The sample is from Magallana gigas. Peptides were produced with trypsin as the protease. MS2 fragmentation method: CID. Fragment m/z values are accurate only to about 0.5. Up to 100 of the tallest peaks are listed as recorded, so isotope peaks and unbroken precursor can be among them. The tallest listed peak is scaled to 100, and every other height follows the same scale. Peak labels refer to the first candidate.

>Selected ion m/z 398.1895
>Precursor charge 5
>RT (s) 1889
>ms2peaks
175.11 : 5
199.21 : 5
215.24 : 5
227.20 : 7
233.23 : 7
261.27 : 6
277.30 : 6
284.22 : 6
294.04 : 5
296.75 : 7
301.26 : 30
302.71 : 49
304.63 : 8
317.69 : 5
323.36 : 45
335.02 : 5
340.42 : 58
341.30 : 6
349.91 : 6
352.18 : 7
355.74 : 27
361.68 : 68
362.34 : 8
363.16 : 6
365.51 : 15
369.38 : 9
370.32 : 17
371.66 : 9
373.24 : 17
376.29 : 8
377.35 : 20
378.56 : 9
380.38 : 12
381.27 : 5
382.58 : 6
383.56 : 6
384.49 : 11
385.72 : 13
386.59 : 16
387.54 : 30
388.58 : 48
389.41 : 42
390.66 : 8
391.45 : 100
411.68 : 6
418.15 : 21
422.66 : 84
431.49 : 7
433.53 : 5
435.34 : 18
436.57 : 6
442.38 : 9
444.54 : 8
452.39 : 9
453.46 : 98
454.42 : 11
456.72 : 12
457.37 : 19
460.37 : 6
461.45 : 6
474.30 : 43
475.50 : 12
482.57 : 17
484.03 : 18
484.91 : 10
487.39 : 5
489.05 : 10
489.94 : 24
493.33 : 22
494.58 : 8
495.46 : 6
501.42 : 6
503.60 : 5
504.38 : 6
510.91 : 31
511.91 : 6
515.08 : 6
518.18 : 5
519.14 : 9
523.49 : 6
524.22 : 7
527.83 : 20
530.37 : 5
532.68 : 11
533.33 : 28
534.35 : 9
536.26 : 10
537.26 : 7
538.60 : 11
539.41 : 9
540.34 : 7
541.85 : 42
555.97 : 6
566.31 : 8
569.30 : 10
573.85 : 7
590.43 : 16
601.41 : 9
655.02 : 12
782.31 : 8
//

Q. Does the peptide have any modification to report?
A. No, nothing to report.

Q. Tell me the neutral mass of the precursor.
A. The calculation (m/z − 1.00728) × 5 returns 1985.911 Da.

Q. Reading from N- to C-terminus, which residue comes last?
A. That is lysine (K).

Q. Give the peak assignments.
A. y6++ (340.42), y8++ +PE (453.46), y8+++ (302.71), y9++ +D (510.91), b2+ +YH (301.26), b8+++ (323.36), b9++ +D (541.85), b9+++ (361.68), b11++ +PE (655.02), b10++ or y5-H2O+ (590.43)

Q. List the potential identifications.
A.
#1 YHPDKNPDDPEAADKFK (prob. 0.99)

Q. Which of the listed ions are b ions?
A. b2, b8, b9 and b11.